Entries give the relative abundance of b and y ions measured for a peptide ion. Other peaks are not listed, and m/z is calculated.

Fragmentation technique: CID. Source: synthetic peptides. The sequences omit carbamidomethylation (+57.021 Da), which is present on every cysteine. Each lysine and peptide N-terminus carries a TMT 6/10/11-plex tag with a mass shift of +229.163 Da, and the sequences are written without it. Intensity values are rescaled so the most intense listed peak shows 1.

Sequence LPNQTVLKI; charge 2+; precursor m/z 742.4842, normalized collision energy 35
1141.714 -- 1.000 <y8>
676.937 -- 0.500 <b8²⁺>
343.254 -- 0.370 <b1>
571.361 -- 0.290 <y8²⁺>
602.444 -- 0.180 <y3>
489.360 -- 0.120 <y2>
802.560 -- 0.120 <y5>
701.512 -- 0.100 <y4>
682.409 -- 0.060 <b4>
882.525 -- 0.060 <b6>
930.619 -- 0.060 <y6>
995.609 -- 0.060 <b7>
554.350 -- 0.040 <b3>
783.456 -- 0.040 <b5>
1044.661 -- 0.020 <y7>
522.834 -- 0.010 <y7²⁺>

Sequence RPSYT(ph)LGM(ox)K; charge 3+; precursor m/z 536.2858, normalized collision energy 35
693.417 -- 1.000 <y4>
580.333 -- 0.920 <y3>
376.276 -- 0.530 <y1>
616.291 -- 0.300 <b8²⁺>
523.311 -- 0.210 <y2>
457.720 -- 0.200 <b5²⁺>
611.293 -- 0.180 <y8²⁺>
386.271 -- 0.160 <b1>
542.773 -- 0.160 <b7²⁺>
562.767 -- 0.140 <y7²⁺>
367.213 -- 0.100 <b4²⁺>
285.682 -- 0.070 <b3²⁺>
519.251 -- 0.070 <y6²⁺>
733.419 -- 0.040 <b4>
914.433 -- 0.040 <b5>
193.639 -- 0.030 <b1²⁺>
347.212 -- 0.030 <y4²⁺>
570.356 -- 0.030 <b3>
262.159 -- 0.020 <y2²⁺>
874.431 -- 0.020 <y5>
1037.494 -- 0.020 <y6>
290.670 -- 0.010 <y3²⁺>

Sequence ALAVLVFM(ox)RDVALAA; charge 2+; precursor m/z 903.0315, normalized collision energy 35
822.989 -- 1.000 <b13²⁺>
858.508 -- 0.989 <b14²⁺>
766.447 -- 0.462 <b12²⁺>
730.928 -- 0.237 <b11²⁺>
681.394 -- 0.226 <b10²⁺>
796.549 -- 0.151 <b6>
584.397 -- 0.118 <b4>
697.481 -- 0.108 <b5>
862.445 -- 0.108 <y8>
485.328 -- 0.086 <b3>
1221.666 -- 0.075 <y11>
1009.514 -- 0.065 <y9>
414.291 -- 0.054 <b2>
715.410 -- 0.043 <y7>
943.618 -- 0.043 <b7>
1108.582 -- 0.043 <y10>
1361.781 -- 0.043 <b10>
1320.734 -- 0.032 <y12>
1391.771 -- 0.032 <y13>
1460.850 -- 0.032 <b11>
301.207 -- 0.021 <b1>
611.337 -- 0.021 <y11²⁺>
623.881 -- 0.021 <b9²⁺>
696.389 -- 0.021 <y13²⁺>
752.931 -- 0.021 <y14²⁺>
1504.856 -- 0.021 <y14>
1531.887 -- 0.021 <b12>
1090.653 -- 0.011 <b8>

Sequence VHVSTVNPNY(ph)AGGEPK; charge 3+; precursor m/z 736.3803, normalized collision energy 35
867.906 -- 1.000 <b14²⁺>
473.328 -- 0.670 <y2>
710.845 -- 0.410 <b10²⁺>
716.414 -- 0.370 <y5>
621.292 -- 0.320 <y9²⁺>
966.557 -- 0.280 <b7>
787.451 -- 0.230 <y6>
774.874 -- 0.180 <b12²⁺>
746.363 -- 0.170 <b11²⁺>
852.514 -- 0.150 <b6>
659.393 -- 0.140 <y4>
678.313 -- 0.140 <y10²⁺>
727.848 -- 0.140 <y11²⁺>
803.385 -- 0.130 <b13²⁺>
589.330 -- 0.110 <b9²⁺>
602.371 -- 0.070 <y3>
376.276 -- 0.060 <y1>
483.782 -- 0.050 <b7²⁺>
1030.481 -- 0.040 <y7>
426.761 -- 0.030 <b6²⁺>
532.309 -- 0.030 <b8²⁺>
572.766 -- 0.030 <y8²⁺>
652.398 -- 0.030 <b4>
753.446 -- 0.030 <b5>
237.168 -- 0.020 <y2²⁺>
377.226 -- 0.020 <b5²⁺>
916.432 -- 0.020 <b15²⁺>
939.951 -- 0.020 <y15²⁺>
1144.524 -- 0.020 <y8>
358.711 -- 0.010 <y5²⁺>
515.744 -- 0.010 <y7²⁺>
565.366 -- 0.010 <b3>
778.371 -- 0.010 <y12²⁺>
821.887 -- 0.010 <y13²⁺>
1241.577 -- 0.010 <y9>

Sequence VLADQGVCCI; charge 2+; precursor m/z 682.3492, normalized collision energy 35
912.535 -- 1.000 <b7>
452.163 -- 0.670 <y3>
1072.566 -- 0.310 <b8>
628.387 -- 0.210 <b4>
292.133 -- 0.150 <y2>
756.445 -- 0.150 <b5>
608.253 -- 0.140 <y5>
513.360 -- 0.130 <b3>
851.339 -- 0.120 <y7>
442.323 -- 0.070 <b2>
736.312 -- 0.070 <y6>
813.467 -- 0.060 <b6>
922.376 -- 0.060 <y8>
1035.460 -- 0.050 <y9>
329.239 -- 0.040 <b1>
551.232 -- 0.040 <y4>
1232.596 -- 0.010 <b9>

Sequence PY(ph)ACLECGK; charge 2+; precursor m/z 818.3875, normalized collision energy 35
593.328 -- 1.000 <y3>
1043.447 -- 0.940 <b6>
722.370 -- 0.620 <y4>
376.276 -- 0.410 <y1>
995.485 -- 0.410 <y6>
801.320 -- 0.350 <b4>
835.455 -- 0.350 <y5>
433.297 -- 0.320 <y2>
914.404 -- 0.320 <b5>
1066.522 -- 0.320 <y7>
641.290 -- 0.270 <b3>
1260.499 -- 0.250 <b8>
570.253 -- 0.220 <b2>
1203.478 -- 0.210 <b7>
1309.552 -- 0.170 <y8>
533.765 -- 0.030 <y7²⁺>
655.280 -- 0.020 <y8²⁺>

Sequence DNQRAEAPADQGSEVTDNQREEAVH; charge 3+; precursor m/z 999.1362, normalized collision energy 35
649.320 -- 1.000 <b10²⁺>
1420.666 -- 0.330 <b24²⁺>
849.898 -- 0.190 <b14²⁺>
1297.613 -- 0.170 <y11>
982.470 -- 0.150 <y8>
1371.132 -- 0.100 <b23²⁺>
1326.106 -- 0.090 <y24²⁺>
899.432 -- 0.080 <b15²⁺>
1007.469 -- 0.080 <b17²⁺>
472.243 -- 0.070 <b6²⁺>
943.479 -- 0.070 <b6>
1198.545 -- 0.060 <y10>
1335.613 -- 0.060 <b22²⁺>
1698.768 -- 0.060 <y15>
713.350 -- 0.050 <b11²⁺>
345.197 -- 0.040 <b1>
507.762 -- 0.040 <b7²⁺>
942.920 -- 0.040 <y17²⁺>
949.956 -- 0.040 <b16²⁺>
785.376 -- 0.030 <b13²⁺>
1014.517 -- 0.030 <b7>
1026.964 -- 0.030 <y19²⁺>
372.204 -- 0.020 <b4²⁺>
556.288 -- 0.020 <b8²⁺>
591.807 -- 0.020 <b9²⁺>
741.860 -- 0.020 <b12²⁺>
1064.491 -- 0.020 <b18²⁺>
1097.497 -- 0.020 <y9>
1128.520 -- 0.020 <b19²⁺>
1206.571 -- 0.020 <b20²⁺>
1426.656 -- 0.020 <y12>
459.240 -- 0.010 <b2>
491.739 -- 0.010 <y8²⁺>
587.299 -- 0.010 <b3>
599.776 -- 0.010 <y10²⁺>
740.369 -- 0.010 <y6>
743.400 -- 0.010 <b4>
814.437 -- 0.010 <b5>
868.427 -- 0.010 <y7>
907.401 -- 0.010 <y16²⁺>
1182.606 -- 0.010 <b9>
1271.092 -- 0.010 <b21²⁺>
1570.709 -- 0.010 <y14>

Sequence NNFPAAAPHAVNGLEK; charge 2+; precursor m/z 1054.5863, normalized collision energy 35
1193.684 -- 1.000 <y9>
915.489 -- 0.700 <b7>
605.324 -- 0.440 <b3>
844.451 -- 0.440 <b6>
1503.848 -- 0.440 <y13>
789.467 -- 0.230 <y5>
1264.721 -- 0.220 <y10>
773.414 -- 0.200 <b5>
959.572 -- 0.200 <y7>
458.256 -- 0.180 <b2>
888.535 -- 0.180 <y6>
675.424 -- 0.130 <y4>
1149.600 -- 0.120 <b9>
1319.706 -- 0.120 <b11>
1335.758 -- 0.120 <y11>
376.276 -- 0.110 <y1>
1220.637 -- 0.090 <b10>
505.318 -- 0.080 <y2>
1096.631 -- 0.080 <y8>
1433.749 -- 0.080 <b12>
825.962 -- 0.060 <y14²⁺>
1732.897 -- 0.060 <b15>
344.213 -- 0.050 <b1>
745.889 -- 0.050 <b13²⁺>
752.428 -- 0.050 <y13²⁺>
866.952 -- 0.040 <b15²⁺>
1406.795 -- 0.040 <y12>
1603.854 -- 0.040 <b14>
1650.917 -- 0.040 <y14>
575.304 -- 0.030 <b9²⁺>
702.377 -- 0.030 <b4>
882.983 -- 0.030 <y15²⁺>
597.346 -- 0.020 <y9²⁺>
618.402 -- 0.020 <y3>
802.431 -- 0.020 <b14²⁺>
1012.541 -- 0.020 <b8>
1490.770 -- 0.020 <b13>
1764.959 -- 0.020 <y15>
610.822 -- 0.010 <b10²⁺>
660.357 -- 0.010 <b11²⁺>
717.378 -- 0.010 <b12²⁺>

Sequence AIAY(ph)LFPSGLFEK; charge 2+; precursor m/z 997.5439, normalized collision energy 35
988.511 -- 1.000 <b6>
1006.577 -- 0.990 <y7>
841.442 -- 0.560 <b5>
1153.646 -- 0.450 <y8>
728.358 -- 0.300 <b4>
414.291 -- 0.260 <b2>
376.276 -- 0.240 <y1>
1580.796 -- 0.240 <y11>
822.492 -- 0.210 <y5>
1266.729 -- 0.190 <y9>
485.328 -- 0.180 <b3>
909.524 -- 0.180 <y6>
652.387 -- 0.170 <y3>
505.318 -- 0.110 <y2>
1085.563 -- 0.110 <b7>
1618.812 -- 0.110 <b12>
1342.701 -- 0.100 <b10>
301.207 -- 0.090 <b1>
1509.759 -- 0.090 <y10>
1693.880 -- 0.090 <y12>
765.471 -- 0.070 <y4>
1489.769 -- 0.060 <b11>
633.868 -- 0.030 <y9²⁺>
790.902 -- 0.030 <y11²⁺>
847.444 -- 0.030 <y12²⁺>
1172.595 -- 0.020 <b8>
1229.617 -- 0.020 <b9>
755.383 -- 0.010 <y10²⁺>

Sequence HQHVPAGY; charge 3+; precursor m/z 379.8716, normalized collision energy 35
478.767 -- 1.000 <b7²⁺>
450.256 -- 0.450 <b6²⁺>
182.081 -- 0.150 <y1>
366.211 -- 0.130 <b4²⁺>
239.103 -- 0.120 <y2>
367.229 -- 0.050 <b1>
731.415 -- 0.050 <b4>
407.193 -- 0.030 <y4>
316.677 -- 0.020 <b3²⁺>
414.738 -- 0.020 <b5²⁺>

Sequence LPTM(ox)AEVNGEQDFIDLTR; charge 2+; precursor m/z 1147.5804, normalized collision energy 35
764.430 -- 1.000 <y6>
976.457 -- 0.571 <y17²⁺>
389.251 -- 0.428 <y3>
1193.580 -- 0.428 <y10>
1307.623 -- 0.428 <y11>
343.254 -- 0.286 <b1>
879.457 -- 0.286 <y7>
888.470 -- 0.286 <b6>
987.538 -- 0.286 <b7>
1007.516 -- 0.286 <y8>
1406.691 -- 0.286 <y12>
1530.731 -- 0.286 <b12>
1535.734 -- 0.286 <y13>
1951.907 -- 0.286 <y17>
617.362 -- 0.143 <y5>
703.849 -- 0.143 <y12²⁺>
759.427 -- 0.143 <b5>
1287.645 -- 0.143 <b10>
1606.771 -- 0.143 <y14>
1905.910 -- 0.143 <b15>

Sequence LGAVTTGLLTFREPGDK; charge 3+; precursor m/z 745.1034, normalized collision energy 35
930.521 -- 1.000 <y6>
929.517 -- 0.730 <b16²⁺>
730.445 -- 0.600 <b12²⁺>
376.276 -- 0.540 <y1>
645.377 -- 0.450 <y4>
946.028 -- 0.320 <y16²⁺>
794.967 -- 0.290 <b13²⁺>
832.464 -- 0.230 <y13²⁺>
471.313 -- 0.180 <b3>
646.364 -- 0.160 <y9²⁺>
570.381 -- 0.130 <b4>
942.582 -- 0.120 <b8>
881.999 -- 0.110 <y14²⁺>
343.254 -- 0.100 <b1>
829.498 -- 0.100 <b7>
774.419 -- 0.090 <y5>
731.417 -- 0.080 <y11²⁺>
772.477 -- 0.080 <b6>
1055.666 -- 0.080 <b9>
400.276 -- 0.070 <b2>
781.941 -- 0.070 <y12²⁺>
917.517 -- 0.070 <y15²⁺>
589.822 -- 0.050 <y8²⁺>
671.429 -- 0.050 <b5>
539.298 -- 0.030 <y7²⁺>
548.324 -- 0.030 <y3>
702.906 -- 0.030 <y10²⁺>
1156.714 -- 0.030 <b10>
1178.637 -- 0.030 <y8>
323.192 -- 0.020 <y4²⁺>
387.713 -- 0.020 <y5²⁺>
465.764 -- 0.020 <y6²⁺>
491.303 -- 0.020 <y2>
872.004 -- 0.020 <b15²⁺>
1291.721 -- 0.010 <y9>
1461.826 -- 0.010 <y11>
1588.926 -- 0.010 <b13>